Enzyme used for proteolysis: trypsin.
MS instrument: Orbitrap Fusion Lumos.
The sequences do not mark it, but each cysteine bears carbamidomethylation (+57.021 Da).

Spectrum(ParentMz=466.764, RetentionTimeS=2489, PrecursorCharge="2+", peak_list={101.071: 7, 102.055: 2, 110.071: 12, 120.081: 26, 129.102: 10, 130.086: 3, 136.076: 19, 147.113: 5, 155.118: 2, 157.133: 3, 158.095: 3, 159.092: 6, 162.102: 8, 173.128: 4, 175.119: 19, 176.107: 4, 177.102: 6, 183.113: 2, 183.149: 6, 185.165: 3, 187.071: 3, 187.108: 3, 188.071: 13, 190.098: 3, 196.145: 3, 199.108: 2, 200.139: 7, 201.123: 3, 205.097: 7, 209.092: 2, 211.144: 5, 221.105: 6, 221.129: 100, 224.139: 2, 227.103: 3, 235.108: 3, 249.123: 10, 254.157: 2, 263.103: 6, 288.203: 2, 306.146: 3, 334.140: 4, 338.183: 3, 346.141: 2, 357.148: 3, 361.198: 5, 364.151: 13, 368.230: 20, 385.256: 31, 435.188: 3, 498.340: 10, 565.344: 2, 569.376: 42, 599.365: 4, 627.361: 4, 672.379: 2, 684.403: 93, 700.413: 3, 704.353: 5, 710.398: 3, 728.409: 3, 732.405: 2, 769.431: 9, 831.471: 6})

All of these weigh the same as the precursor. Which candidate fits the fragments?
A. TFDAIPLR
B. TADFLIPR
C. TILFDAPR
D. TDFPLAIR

Chosen: A (TFDAIPLR).

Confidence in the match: 99%
Interpreted peaks: 120.08 (immonium F); 158.10 (y1-NH3); 175.12 (y1); 183.15 (int. IP-CO); 187.07 (int. DA); 211.14 (int. IP); 221.13 (a2); 235.11 (int. FD-CO); 249.12 (b2); 263.10 (int. FD); 288.20 (y2); 334.14 (int. FDA); 346.14 (b3-H2O); 364.15 (b3); 368.23 (y3-NH3); 385.26 (y3); 435.19 (b4); 498.34 (y4); 569.38 (y5); 684.40 (y6); 831.47 (y7)